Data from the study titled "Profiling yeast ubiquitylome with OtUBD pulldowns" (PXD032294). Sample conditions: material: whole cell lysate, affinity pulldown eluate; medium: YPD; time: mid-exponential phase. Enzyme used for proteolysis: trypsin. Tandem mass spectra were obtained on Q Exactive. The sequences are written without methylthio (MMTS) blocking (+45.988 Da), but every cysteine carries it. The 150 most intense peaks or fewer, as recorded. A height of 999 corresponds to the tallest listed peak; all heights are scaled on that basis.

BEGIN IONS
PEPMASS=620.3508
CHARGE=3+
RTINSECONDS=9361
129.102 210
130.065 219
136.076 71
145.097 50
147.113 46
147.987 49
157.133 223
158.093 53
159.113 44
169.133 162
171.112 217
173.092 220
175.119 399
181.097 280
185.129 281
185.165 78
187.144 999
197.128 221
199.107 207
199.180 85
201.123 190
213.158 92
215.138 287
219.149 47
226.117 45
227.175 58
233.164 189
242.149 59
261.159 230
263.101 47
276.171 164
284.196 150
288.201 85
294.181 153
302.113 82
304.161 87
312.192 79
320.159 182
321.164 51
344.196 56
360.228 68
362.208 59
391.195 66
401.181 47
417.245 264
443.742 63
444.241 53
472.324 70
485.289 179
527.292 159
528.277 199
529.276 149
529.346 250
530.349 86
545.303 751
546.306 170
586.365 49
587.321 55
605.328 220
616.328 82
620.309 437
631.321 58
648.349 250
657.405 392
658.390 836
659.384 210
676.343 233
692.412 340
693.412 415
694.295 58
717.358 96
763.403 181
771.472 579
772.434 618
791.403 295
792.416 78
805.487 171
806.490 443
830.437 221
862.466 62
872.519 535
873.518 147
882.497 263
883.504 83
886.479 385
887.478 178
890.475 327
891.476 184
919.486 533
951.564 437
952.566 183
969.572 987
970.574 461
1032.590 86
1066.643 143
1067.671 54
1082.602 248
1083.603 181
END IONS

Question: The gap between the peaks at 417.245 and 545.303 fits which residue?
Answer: For a gap of 128.058, the match is glutamine (Q), with residue mass 128.059.

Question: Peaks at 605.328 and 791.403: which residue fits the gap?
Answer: The residue matching the gap of 186.075 is tryptophan (W), residue mass 186.079.

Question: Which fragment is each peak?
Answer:
  175.119 y1
  304.161 y2
  417.245 y3
  545.303 y4
  658.390 y5
  771.472 y6
  872.519 y7
  969.572 y8
  485.289 y8^2
  215.138 b2
  362.208 b3
  605.328 b5
  791.403 b6
  890.475 b7
  158.093 y1-NH3
  527.292 y4-H2O
  528.277 y4-NH3
  951.564 y8-H2O
  197.128 b2-H2O
  344.196 b3-H2O
  587.321 b5-H2O
  187.144 a2
  171.112 internal-PT-CO
  181.097 internal-PT-H2O
  199.107 internal-PT
  199.180 internal-II-CO
  227.175 internal-II
  233.164 internal-IF-CO
  242.149 internal-IQ
  261.159 internal-IF
  276.171 internal-FK
  294.181 internal-PTI-H2O
  302.113 internal-DW
  312.192 internal-PTI
  391.195 internal-FKD
  401.181 internal-DWV
  529.276 internal-KDWV
  546.306 y4 13C
  873.518 y7 13C
  891.476 b7 13C
  952.566 y8-H2O 13C
  970.574 y8 13C

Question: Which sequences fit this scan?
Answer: TIFKDWVPTIIQLER
Confidence: 99%
Not ruled out: none in contention

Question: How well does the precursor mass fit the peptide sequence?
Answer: m/z calculated: 620.3524. Resulting error: -2.5 ppm.

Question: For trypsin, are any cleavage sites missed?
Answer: The sequence shows 1: after K4.